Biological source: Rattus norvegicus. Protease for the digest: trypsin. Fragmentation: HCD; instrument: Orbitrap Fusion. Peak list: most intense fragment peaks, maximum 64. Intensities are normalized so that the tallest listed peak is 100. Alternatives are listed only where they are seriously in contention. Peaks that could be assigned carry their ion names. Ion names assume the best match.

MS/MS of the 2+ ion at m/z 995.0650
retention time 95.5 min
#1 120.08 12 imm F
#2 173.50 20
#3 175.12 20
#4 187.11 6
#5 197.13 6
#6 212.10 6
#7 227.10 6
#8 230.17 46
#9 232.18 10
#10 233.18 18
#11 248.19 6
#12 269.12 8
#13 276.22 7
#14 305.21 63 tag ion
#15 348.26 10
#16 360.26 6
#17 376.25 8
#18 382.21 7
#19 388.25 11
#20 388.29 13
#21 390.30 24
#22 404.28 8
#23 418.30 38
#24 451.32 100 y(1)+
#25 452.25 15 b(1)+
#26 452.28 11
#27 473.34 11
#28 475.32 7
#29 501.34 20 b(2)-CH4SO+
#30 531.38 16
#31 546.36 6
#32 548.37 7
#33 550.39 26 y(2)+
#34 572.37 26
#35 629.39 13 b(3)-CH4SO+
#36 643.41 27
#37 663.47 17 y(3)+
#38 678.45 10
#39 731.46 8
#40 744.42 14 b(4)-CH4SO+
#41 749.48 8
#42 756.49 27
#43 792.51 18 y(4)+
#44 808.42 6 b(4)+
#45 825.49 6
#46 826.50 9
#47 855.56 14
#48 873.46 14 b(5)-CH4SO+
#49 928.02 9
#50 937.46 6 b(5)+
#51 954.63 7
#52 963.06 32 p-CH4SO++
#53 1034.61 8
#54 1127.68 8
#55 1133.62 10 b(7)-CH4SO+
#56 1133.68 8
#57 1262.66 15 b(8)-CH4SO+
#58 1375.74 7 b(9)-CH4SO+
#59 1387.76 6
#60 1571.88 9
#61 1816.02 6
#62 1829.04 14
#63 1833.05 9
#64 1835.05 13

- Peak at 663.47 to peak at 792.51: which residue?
  Subtraction gives 129.04, which matches the residue mass of glutamate (E) (129.04).

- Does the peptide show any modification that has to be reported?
  Yes. On the peptide: a TMTpro tag on the N-terminus, oxidation on M1 and a TMTpro tag on K11.

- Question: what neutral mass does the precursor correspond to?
  1988.115 Da = 2 × (m/z − 1.00728).

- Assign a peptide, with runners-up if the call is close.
  (+304.21)-M(+15.99)LQDEFLELVK(+304.21)
Posterior probability: 0.99